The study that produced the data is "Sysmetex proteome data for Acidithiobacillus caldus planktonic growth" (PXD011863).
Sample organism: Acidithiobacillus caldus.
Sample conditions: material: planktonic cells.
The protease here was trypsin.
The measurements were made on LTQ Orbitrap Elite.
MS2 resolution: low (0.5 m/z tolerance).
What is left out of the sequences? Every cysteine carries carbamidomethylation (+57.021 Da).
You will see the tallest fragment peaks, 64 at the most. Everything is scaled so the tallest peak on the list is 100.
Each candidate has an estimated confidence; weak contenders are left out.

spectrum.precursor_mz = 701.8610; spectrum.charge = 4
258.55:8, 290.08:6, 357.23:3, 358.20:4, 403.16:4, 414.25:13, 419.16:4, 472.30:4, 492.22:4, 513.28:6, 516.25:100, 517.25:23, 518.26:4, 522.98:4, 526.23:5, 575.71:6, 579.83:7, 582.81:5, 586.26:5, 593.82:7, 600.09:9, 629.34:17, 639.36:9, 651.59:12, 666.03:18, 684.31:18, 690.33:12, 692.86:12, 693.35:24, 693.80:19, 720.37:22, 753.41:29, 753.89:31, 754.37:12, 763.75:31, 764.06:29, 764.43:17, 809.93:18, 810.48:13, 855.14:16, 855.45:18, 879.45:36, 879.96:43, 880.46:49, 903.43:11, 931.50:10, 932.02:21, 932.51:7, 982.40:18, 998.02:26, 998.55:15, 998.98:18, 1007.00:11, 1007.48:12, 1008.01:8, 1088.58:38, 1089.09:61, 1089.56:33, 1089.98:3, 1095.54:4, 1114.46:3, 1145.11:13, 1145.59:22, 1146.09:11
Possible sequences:
1. LEGDRASTLGWIDLLRESYIPEDR (0.99)
Molecular formula: C123H194N34O41; Intensity explained: 38%; Bonds covered: 14 of 23; Measured neutral mass: 2803.415 Da
Annotated peaks: {"516.25": "y4+", "1088.58": "b19++", "879.45": "y7+", "753.41": "y12++", "998.02": "b18-H2O++", "517.25": "y4+ M+1", "1145.59": "b20++", "809.93": "y13++", "629.34": "y5+", "764.43": "b14++", "855.14": "y22+++", "692.86": "y17+++", "1007.48": "b18++", "903.43": "y14++", "931.50": "y15++", "639.36": "y10++", "290.08": "y2+", "582.81": "y9++", "419.16": "y3+", "472.30": "b9++"}